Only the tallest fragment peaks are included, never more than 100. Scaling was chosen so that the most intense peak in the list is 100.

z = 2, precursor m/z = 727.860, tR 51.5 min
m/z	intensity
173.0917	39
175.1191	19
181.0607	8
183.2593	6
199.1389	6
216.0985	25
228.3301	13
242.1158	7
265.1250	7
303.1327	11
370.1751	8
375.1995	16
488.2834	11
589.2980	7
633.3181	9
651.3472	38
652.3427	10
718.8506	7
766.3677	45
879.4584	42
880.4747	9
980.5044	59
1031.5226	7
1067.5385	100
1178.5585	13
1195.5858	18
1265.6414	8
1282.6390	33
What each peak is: 175.1191: y1 | 375.1995: y3 | 488.2834: y4 | 651.3472: y5 | 766.3677: y6 | 879.4584: y7 | 980.5044: y8 | 1067.5385: y9 | 1282.6390: y11 | 173.0917: b2 | 589.2980: y10-H2O^2 | 242.1158: b3-H2O | 370.1751: b4-H2O | 718.8506: prec-H2O^2 | 216.0985: internal-SQ | 303.1327: internal-SQS
Candidate: TASQSTLDYIAER (high, 99%)
Modifications: none
Molecular formula: C61H99N17O24
Backbone bonds with an ion: 9 of 12
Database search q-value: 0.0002
Protein match: C-type lectin domain family 1 member B (Clec1b, Q9JL99)
Measured neutral mass: 1453.705 Da
Order not fixed by the main ion series: T1-A2, S3-Q4, A11-E12

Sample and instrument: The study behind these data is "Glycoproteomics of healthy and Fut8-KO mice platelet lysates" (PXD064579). Source organism: Mus musculus. The study checks by N-glycoproteomics whether knocking out Fut8, the enzyme that adds core fucose, removes core fucosylation from mouse platelet proteins. Platelet lysates from healthy wild-type mice (n = 3) and Fut8 knockout mice (n = 3) were compared. Experimental condition: material: platelet lysate; extract: HILIC glycopeptide enrichment of tryptic peptides. Protein cleavage by trypsin. Data were collected with HCD fragmentation on Orbitrap Exploris 480.